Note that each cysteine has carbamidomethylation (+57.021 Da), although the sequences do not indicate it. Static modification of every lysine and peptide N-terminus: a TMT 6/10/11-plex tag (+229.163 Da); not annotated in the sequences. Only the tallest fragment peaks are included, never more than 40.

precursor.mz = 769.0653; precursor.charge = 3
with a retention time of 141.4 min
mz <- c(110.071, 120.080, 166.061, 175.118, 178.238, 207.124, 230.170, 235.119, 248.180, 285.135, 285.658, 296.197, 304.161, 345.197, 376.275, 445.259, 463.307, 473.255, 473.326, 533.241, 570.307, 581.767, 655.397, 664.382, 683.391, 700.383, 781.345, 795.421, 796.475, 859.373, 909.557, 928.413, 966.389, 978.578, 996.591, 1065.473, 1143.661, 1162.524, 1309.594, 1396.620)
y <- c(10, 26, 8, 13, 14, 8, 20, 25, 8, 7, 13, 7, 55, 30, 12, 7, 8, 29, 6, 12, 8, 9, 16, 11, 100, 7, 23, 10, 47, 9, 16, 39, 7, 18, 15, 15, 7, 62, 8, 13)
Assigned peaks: Imm-H (110.071); Imm-F (120.080); y1+ (175.118); internal PH-CO (207.124); intact tag (230.170); internal PH (235.119); internal HF (285.135); y2+ (304.161); b1+ (345.197); a3+ (445.259); b3+ (473.255); y8++ (533.241); b4+ (570.307); y9++ (581.767); a5+ (655.397); b5+ (683.391); y6+ (781.345); b6+ (796.475); b7+ (909.557); y7+ (928.413); b8-H2O+ (978.578); b8+ (996.591); y8+ (1065.473); b9+ (1143.661); y9+ (1162.524); y10+ (1309.594); y11+ (1396.620)
Sequence: N(deam)GAPIILSFPHFYQADER
Confidence in the match: 99%
PTMs: deamidation on N1
Calculated monoisotopic mass: 2304.1742 Da
Precursor mass error: -0.0 ppm
Matched intensity: 84%
Bond coverage: 13 of 17

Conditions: This sample is of Felis catus origin. Experimental condition: material: kidney medulla. Proteolytic enzyme: trypsin. Note that the instrument was Orbitrap Fusion Lumos.